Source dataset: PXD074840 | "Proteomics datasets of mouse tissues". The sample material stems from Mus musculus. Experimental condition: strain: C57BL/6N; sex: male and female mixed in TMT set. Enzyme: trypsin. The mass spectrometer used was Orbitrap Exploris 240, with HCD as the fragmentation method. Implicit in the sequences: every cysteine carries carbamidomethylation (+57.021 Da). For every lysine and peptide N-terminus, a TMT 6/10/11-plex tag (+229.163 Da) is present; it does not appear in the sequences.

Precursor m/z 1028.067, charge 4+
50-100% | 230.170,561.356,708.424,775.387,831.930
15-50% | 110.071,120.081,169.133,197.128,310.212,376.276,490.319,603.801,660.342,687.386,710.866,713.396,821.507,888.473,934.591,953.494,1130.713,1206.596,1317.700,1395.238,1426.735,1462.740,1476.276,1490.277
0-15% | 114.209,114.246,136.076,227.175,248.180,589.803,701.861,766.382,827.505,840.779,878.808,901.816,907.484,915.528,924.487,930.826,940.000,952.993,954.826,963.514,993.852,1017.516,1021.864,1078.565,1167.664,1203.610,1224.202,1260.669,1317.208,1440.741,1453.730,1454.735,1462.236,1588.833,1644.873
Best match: RFEETGQELTELLEEEKLSCVPVLIFANK
Match confidence: confident, 99%
Modifications: only the fixed ones; Monoisotopic mass: 4108.2375 Da; Explained intensity: 71%; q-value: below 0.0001; Protein's organism: Mus musculus; Neutral mass: 4108.239 Da; Stretches of unproven order: R1-E8, E16-K17, P22-V23
Fragment ions: 120.08: F immonium | 169.13: int(VP-CO) | 197.13: int(VP) | 227.18: int(LL) | 230.17: cleaved tag | 310.21: int(PVL) | 376.28: y1 | 490.32: y2 | 561.36: y3 | 603.80: b8^2 | 660.34: b9^2 | 701.86: b10-H2O^2 | 708.42: y4 | 710.87: b10^2 | 766.38: b11-H2O^2 | 775.39: b11^2 | 821.51: y5 | 831.93: b12^2 | 840.78: b17^3 | 888.47: b13^2 | 907.48: b19^3 | 934.59: y6 | 952.99: b14^2 | 993.85: b21^3 | 1017.52: b15^2 | 1130.71: y8 | 1167.66: y16^2 | 1206.60: b8 | 1224.20: y17^2 | 1260.67: b17^2 | 1317.21: b18^2 | 1317.70: b18^2 13C | 1440.74: b20^2 | 1490.28: b21^2 | 1644.87: b24^2